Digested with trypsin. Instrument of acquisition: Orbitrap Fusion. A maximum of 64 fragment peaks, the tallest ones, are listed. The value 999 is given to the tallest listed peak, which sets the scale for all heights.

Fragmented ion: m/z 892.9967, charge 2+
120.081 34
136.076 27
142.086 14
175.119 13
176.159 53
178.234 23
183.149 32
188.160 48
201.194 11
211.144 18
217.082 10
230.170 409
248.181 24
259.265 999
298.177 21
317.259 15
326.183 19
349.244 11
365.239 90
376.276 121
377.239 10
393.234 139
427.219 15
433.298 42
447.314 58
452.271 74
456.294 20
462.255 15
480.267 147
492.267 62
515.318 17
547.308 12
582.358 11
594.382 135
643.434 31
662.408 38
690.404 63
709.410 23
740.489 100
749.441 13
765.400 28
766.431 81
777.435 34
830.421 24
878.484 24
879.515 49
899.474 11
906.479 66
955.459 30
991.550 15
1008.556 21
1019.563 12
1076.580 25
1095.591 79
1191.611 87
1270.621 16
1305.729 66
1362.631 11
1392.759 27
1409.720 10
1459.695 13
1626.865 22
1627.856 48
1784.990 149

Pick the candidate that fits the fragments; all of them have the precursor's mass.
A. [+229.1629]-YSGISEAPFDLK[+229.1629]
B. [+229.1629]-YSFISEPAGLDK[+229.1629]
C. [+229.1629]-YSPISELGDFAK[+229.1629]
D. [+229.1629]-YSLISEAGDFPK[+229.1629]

Result: C, [+229.1629]-YSPISELGDFAK[+229.1629]. The number of matched b and y ions is 6 for A, 6 for B, 19 for C and 6 for D.

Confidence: 99%
Labelled peaks: 376.28 y1, 447.31 y2, 594.38 y3, 709.41 y4, 766.43 y5, 879.52 y6, 1008.56 y7, 1095.59 y8, 1305.73 y10, 1392.76 y11, 393.23 b1, 480.27 b2, 690.40 b4, 777.44 b5, 906.48 b6, 1019.56 b7, 1076.58 b8, 1191.61 b9, 1409.72 b11, 462.26 b2-H2O, 365.24 a1, 452.27 a2, 662.41 a4, 749.44 a5, 878.48 a6, 1784.99 prec, 298.18 internal SPI, 427.22 internal PISE, 120.08 imm F, 136.08 imm Y, 230.17 tag ion